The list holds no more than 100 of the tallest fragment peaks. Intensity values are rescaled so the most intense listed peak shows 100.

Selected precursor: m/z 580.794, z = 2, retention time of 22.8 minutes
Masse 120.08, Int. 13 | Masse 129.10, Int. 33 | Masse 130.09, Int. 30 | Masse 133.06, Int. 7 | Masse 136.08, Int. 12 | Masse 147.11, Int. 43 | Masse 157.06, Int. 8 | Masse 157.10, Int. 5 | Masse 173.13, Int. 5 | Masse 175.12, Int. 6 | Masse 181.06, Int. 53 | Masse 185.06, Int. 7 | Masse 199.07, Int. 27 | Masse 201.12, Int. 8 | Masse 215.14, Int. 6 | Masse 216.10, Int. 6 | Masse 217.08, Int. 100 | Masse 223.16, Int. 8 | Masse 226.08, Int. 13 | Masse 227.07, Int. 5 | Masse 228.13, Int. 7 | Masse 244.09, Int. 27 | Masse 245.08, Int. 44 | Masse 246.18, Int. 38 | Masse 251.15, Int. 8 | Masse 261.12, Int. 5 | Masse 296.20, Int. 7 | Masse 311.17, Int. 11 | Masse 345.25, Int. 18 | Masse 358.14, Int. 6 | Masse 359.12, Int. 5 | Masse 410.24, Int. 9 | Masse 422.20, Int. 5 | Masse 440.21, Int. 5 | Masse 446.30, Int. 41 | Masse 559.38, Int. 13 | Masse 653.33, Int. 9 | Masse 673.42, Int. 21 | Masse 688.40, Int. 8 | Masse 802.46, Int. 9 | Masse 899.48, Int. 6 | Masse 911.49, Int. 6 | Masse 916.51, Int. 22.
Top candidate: DENENITVVK (99%)
Chemical formula: C48H81N13O20
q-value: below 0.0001
Protein match: MICOS complex subunit Mic19 (Chchd3, Q9CRB9)
Position in protein: 15-24
Observed mass: 1159.573 Da
Termini: one end was not made by the enzyme
Order taken from the database: D1-E2
Matched peaks:
* 129.10 = y1-H2O
* 130.09 = y1-NH3
* 147.11 = y1
* 173.13 = internal TV-CO
* 201.12 = internal TV
* 215.14 = internal IT
* 216.10 = internal EN-CO
* 217.08 = a2
* 226.08 = internal EN-H2O
* 227.07 = b2-H2O
* 228.13 = internal NI
* 244.09 = internal EN
* 245.08 = b2
* 246.18 = y2
* 345.25 = y3
* 358.14 = internal NEN
* 359.12 = b3
* 446.30 = y4
* 559.38 = y5
* 673.42 = y6
* 802.46 = y7
* 899.48 = y8-NH3
* 916.51 = y8

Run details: The sample was sourced from Mus musculus. Recorded for this sample: material: kidney mitochondrial membranes; genotype: wild type; health: healthy; time: age 4-5 weeks. The sample was digested using trypsin. Which instrument and fragmentation? Q Exactive HF and HCD.